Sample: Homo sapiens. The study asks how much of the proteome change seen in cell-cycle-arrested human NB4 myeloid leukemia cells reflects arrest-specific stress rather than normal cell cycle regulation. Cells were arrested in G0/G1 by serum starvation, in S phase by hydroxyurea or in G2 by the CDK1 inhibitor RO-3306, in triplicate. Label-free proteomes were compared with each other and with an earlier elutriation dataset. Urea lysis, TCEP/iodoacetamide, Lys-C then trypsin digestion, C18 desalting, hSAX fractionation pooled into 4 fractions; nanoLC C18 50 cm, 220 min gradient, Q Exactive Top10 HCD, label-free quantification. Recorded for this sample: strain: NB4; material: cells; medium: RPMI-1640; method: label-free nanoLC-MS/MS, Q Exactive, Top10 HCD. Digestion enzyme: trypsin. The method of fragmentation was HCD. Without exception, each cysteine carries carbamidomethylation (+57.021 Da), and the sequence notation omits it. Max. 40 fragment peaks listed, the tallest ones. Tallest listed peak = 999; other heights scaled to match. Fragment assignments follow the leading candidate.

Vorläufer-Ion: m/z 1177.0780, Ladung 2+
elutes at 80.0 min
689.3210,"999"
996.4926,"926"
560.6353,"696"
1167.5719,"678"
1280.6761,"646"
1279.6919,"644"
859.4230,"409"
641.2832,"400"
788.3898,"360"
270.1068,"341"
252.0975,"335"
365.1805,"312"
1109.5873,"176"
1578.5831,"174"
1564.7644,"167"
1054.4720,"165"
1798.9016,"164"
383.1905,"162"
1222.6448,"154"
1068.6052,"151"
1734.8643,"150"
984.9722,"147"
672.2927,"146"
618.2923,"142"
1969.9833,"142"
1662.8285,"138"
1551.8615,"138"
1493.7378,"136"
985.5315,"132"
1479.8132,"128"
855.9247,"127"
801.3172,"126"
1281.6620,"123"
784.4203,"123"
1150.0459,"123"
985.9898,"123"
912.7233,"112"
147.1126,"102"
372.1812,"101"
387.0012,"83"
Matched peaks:
  147.1126 y1
  372.1812 y3-H2O
  618.2923 y5
  672.2927 y6-NH3
  689.3210 y6
  788.3898 y7
  855.9247 y16 2+
  859.4230 y8
  984.9722 y19 2+
  996.4926 y9
  1109.5873 y10
  1222.6448 y11
  1279.6919 y12
Interpretation: [Acetyl]-QTIGNSCGTIGLIHAVANNQDK
Probability: 99%
Modified residues: acetylation on the N-terminus; Mass error: -3.3 ppm; Matched intensity: 42%; Bond coverage: 11 of 21; Taxon: Homo sapiens; Neutral mass: 2352.141 Da